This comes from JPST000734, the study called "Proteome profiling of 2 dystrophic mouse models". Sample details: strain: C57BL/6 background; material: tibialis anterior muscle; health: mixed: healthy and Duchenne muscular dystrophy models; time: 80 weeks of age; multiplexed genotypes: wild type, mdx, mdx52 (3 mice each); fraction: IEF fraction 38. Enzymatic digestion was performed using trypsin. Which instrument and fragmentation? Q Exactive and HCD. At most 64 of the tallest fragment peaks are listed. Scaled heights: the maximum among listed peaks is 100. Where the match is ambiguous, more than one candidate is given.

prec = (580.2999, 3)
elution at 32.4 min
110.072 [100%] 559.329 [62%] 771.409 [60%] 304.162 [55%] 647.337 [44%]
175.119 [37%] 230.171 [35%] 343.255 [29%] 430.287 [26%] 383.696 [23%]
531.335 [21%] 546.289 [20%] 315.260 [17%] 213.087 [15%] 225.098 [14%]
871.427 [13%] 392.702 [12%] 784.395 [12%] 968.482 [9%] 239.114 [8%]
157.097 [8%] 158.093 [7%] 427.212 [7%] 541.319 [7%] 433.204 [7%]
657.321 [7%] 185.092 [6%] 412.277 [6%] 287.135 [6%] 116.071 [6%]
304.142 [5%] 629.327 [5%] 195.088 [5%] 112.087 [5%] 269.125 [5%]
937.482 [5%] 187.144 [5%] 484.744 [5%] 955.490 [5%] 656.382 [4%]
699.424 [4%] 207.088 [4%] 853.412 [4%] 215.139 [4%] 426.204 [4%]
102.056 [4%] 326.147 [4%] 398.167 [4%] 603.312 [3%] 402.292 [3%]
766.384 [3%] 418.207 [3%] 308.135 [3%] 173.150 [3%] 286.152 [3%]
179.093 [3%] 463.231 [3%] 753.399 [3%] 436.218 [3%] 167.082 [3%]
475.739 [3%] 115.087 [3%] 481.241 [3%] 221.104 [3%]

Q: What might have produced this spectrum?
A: (tmt)-LSEPDPSHTLEER
Match confidence: almost certain

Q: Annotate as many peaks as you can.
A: {"102.056": "Imm-E", "110.072": "Imm-H", "112.087": "Imm-R-NH3", "157.097": "int(PS-CO)", "158.093": "y1-NH3", "167.082": "int(PS-H2O)", "175.119": "y1", "185.092": "int(PS)", "187.144": "int(TL-CO)", "207.088": "int(SH-H2O)", "213.087": "int(PD)", "215.139": "int(TL)", "221.104": "int(HT-H2O)", "225.098": "int(SH)", "230.171": "tag ion", "239.114": "int(HT)", "286.152": "y2-H2O", "287.135": "y2-NH3", "304.162": "y2", "308.135": "int(SHT-H2O)", "315.260": "a1", "326.147": "int(SHT)", "343.255": "b1", "383.696": "y6-H2O(2+)", "392.702": "y6(2+)", "402.292": "a2", "412.277": "b2-H2O", "427.212": "y7-H2O(2+)", "430.287": "b2", "433.204": "y3", "436.218": "y7(2+)", "475.739": "y8-H2O(2+)", "481.241": "int(HTLE)", "484.744": "y8(2+)", "531.335": "a3", "541.319": "b3-H2O", "546.289": "y4", "559.329": "b3", "629.327": "y5-H2O", "647.337": "y5", "656.382": "b4", "753.399": "b5-H2O", "766.384": "y6-H2O", "771.409": "b5", "784.395": "y6", "853.412": "y7-H2O", "871.427": "y7", "937.482": "b7-H2O", "955.490": "b7", "968.482": "y8"}